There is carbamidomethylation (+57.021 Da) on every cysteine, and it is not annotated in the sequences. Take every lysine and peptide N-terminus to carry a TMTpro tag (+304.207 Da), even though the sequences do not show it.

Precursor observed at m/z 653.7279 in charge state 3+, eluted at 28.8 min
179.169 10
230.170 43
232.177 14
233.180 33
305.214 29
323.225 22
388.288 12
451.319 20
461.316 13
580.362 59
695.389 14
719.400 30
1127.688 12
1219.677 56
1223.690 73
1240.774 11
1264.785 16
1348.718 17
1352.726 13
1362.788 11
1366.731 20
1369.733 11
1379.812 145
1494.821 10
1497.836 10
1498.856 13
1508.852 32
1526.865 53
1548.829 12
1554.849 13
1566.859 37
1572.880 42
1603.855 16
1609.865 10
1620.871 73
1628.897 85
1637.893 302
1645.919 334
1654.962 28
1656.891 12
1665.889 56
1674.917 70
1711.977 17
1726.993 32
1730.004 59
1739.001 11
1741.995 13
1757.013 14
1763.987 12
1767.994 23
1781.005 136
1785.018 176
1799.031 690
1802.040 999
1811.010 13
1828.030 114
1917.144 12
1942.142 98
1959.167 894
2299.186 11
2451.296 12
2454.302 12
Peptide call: REEIKDEK
ID confidence: 0.90
Modified residues: only the fixed ones
Chemical formula: C67[13C]21H150N16[15N]6O26
Calculated monoisotopic mass: 1958.1618 Da
Precursor mass error: +0.0 ppm
Protein's organism: Rattus norvegicus
Order not shown by the fragments: none
What each peak is: p (1959.167), b6 (1379.812), y2 (580.362), b7 (1508.852), b3 (719.400), tag ion (305.214), y1 (451.319), b5 (1264.785), y3 (695.389), b1 (461.316), y7 (1498.856), y4 (1127.688), y5 (1240.774), b6-NH3 (1362.788)

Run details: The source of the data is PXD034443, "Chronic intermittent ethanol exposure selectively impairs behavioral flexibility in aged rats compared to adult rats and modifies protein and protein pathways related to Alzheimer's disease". The biological material was derived from Rattus norvegicus. The sample: material: hippocampus; time: aged (70 weeks old at start); tmt mix: ethanol gavage and water gavage rats; fraction: 22. enzyme=trypsin. Note that the instrument was Q Exactive HF.